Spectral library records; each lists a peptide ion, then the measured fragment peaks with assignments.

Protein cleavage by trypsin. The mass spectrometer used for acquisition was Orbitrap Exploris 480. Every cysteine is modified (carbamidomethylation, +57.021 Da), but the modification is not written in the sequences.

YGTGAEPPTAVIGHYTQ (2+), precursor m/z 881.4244
129.102	5	?
133.043	6	?
136.076	16	immonium Y
147.076	3	y1
159.076	3	internal GT
159.092	2	?
175.119	5	?
198.087	2	?
203.083	10	b2-H2O
221.092	4	b2
226.768	11	?
230.116	2	y2-H2O
244.165	3	?
248.124	5	y2
258.109	2	internal GAE
259.140	4	?
287.135	3	internal GTGA
304.130	2	b3-H2O
322.138	2	b3
367.198	2	internal PPTA
398.166	4	?
404.197	3	?
405.176	6	?
416.178	3	?
422.206	2	a5
432.186	3	b5-H2O
450.199	3	b5
453.145	2	?
466.264	4	internal PPTAV
517.206	3	?
533.230	3	?
534.220	5	?
548.242	2	y4
551.245	4	a6
561.229	10	b6-H2O
579.242	3	b6
579.350	5	internal PPTAVI
605.265	9	y5
636.371	3	?
642.267	2	?
717.300	2	?
718.352	6	y6
773.430	9	?
802.319	7	?
817.425	3	y7
833.362	2	?
837.435	2	?
850.409	7	?
888.447	2	y8
936.493	9	?
989.513	2	y9
1031.421	2	?
1037.534	10	?
1086.544	11	y10
1108.440	7	?
1148.570	2	?
1165.600	4	y11-H2O
1166.572	3	y11-NH3
1183.610	100	y11
1294.603	5	?
1312.657	3	y12
1409.507	3	?
1506.601	8	?
1763.639	3	?
P(correct): 99%

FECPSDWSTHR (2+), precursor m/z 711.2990
120.081	15	immonium F
129.066	2	?
133.043	26	immonium C(cam)
136.076	1	?
175.119	7	y1
226.755	1	?
249.123	17	a2
258.090	1	internal CP
277.118	17	b2
290.080	2	internal EC
294.143	2	?
300.119	2	internal PSD
312.178	3	y2
345.123	1	internal CPS
346.139	1	?
371.175	1	?
409.153	2	a3
413.224	3	y3
437.148	8	b3
460.150	2	internal CPSD
500.257	8	y4
564.236	4	y9-H2O(2+)
686.336	19	y5
801.363	8	y6
811.335	1	?
870.378	2	y7-H2O
888.394	16	y7
925.414	1	?
967.439	4	y8-H2O
968.427	5	y8-NH3
985.447	100	y8
1110.459	3	?
1127.456	1	?
1128.459	14	y9-NH3
1145.477	46	y9
1256.517	2	y10-H2O
1274.521	2	y10
P(correct): 99%